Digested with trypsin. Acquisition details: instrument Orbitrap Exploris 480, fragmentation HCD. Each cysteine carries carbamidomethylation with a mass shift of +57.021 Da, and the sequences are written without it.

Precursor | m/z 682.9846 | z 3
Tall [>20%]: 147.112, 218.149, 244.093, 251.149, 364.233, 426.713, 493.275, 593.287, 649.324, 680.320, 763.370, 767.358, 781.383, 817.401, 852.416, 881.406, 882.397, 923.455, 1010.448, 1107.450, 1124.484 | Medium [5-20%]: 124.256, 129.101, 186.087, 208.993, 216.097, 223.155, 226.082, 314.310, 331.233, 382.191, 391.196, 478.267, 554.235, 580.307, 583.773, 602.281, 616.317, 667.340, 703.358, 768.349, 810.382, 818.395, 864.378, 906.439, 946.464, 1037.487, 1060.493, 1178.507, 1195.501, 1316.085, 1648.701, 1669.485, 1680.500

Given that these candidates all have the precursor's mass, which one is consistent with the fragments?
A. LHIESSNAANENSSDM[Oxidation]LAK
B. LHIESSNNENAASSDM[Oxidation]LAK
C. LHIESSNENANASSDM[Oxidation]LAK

A, peptide LHIESSNAANENSSDM[Oxidation]LAK. b and y ions with a match: 20 for A, 14 for B and 14 for C.

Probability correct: 0.98
Peak assignments:
852.42: b8
781.38: b7
881.41: y8
923.46: b9
251.15: b2
767.36: y7
426.71: b8++
147.11: y1
680.32: y6
817.40: y8-CH4SO
493.28: b4
763.37: b7-H2O
364.23: b3
1124.48: y10
244.09: internal-NE
218.15: y2
1010.45: y9
1107.45: y10-NH3
649.32: b6-H2O
186.09: internal-NA
226.08: internal-NE-H2O
703.36: y7-CH4SO
391.20: b7++
580.31: b5
1060.49: y10-CH4SO
216.10: internal-NE-CO
382.19: b7-H2O++
478.27: y4
583.77: b11++
667.34: b6
864.38: y8-NH3
554.24: y10-NH3++
331.23: y3
1178.51: y11-NH3
129.10: y1-H2O
223.16: a2